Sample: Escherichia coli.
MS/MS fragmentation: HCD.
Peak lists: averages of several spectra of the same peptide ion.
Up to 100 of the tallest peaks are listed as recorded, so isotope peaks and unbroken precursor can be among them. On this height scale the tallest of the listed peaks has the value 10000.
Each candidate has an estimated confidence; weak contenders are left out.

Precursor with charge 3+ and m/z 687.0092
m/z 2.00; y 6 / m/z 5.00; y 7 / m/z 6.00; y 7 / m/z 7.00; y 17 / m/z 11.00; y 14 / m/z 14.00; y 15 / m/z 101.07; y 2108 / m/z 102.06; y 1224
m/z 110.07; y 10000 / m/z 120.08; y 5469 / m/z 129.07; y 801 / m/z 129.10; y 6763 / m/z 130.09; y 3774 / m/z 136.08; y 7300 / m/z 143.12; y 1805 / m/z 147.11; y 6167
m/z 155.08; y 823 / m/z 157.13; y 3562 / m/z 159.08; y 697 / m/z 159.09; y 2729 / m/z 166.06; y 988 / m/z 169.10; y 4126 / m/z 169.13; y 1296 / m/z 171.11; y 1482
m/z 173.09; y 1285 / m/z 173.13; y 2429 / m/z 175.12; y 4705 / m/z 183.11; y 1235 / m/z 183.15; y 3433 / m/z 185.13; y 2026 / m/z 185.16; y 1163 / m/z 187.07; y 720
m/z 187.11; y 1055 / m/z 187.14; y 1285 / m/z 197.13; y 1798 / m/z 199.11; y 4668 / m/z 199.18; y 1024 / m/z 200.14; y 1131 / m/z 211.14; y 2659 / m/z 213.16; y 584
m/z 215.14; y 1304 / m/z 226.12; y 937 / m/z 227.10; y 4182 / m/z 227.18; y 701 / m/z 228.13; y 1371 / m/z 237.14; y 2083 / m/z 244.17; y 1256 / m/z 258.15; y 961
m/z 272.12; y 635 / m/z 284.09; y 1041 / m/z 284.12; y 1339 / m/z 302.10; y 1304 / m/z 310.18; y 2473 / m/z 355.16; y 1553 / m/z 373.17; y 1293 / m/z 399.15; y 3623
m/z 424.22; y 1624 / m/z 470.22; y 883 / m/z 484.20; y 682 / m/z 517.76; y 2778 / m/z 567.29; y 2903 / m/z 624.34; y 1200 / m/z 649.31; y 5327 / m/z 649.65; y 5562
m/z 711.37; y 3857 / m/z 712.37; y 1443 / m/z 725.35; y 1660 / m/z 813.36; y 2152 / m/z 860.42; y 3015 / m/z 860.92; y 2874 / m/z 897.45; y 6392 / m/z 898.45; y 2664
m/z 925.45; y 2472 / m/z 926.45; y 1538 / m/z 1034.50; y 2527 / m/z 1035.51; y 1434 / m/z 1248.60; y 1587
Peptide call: LPEGDVTVDVHWSSLNYK (99%)
PTMs: none | Formula: C93H139N23O30 | Monoisotopic mass: 2058.0058 Da | Protein match: Probable acrylyl-CoA reductase AcuI (acuI, P26646) | Protein positions: 25-42 | Order not fixed by the main ion series: G4-V8, S14-L15
Ions assigned: 110.07 is imm. H, 136.08 is imm. Y, 129.10 is y1-18, 897.45 is y7, 147.11 is y1, 649.65 is y17(3+) 13C, 649.31 is y17(3+), 199.11 is int(PE-28), 227.10 is int(PE), 711.37 is y6, 130.09 is y1-17, 399.15 is int(PEGD), 183.15 is a2, 860.42 is y15(2+), 567.29 is y9(2+), 860.92 is y15(2+) 13C, 517.76 is y8(2+), 159.09 is imm. W, 898.45 is y7 13C, 211.14 is b2, 1034.50 is y8, 310.18 is y2, 237.14 is int(VH), 424.22 is y3, 1248.60 is y10, 712.37 is y6 13C, 1035.51 is y8 13C, 228.13 is int(LN), 284.12 is int(PEG), 302.10 is int(EGD), 373.17 is int(GDVT), 102.06 is imm. E, 624.34 is y5, 200.14 is int(LN-28), 284.09 is int(EGD-18), 187.07 is int(EG), 159.08 is int(EG-28), 272.12 is int(GDV)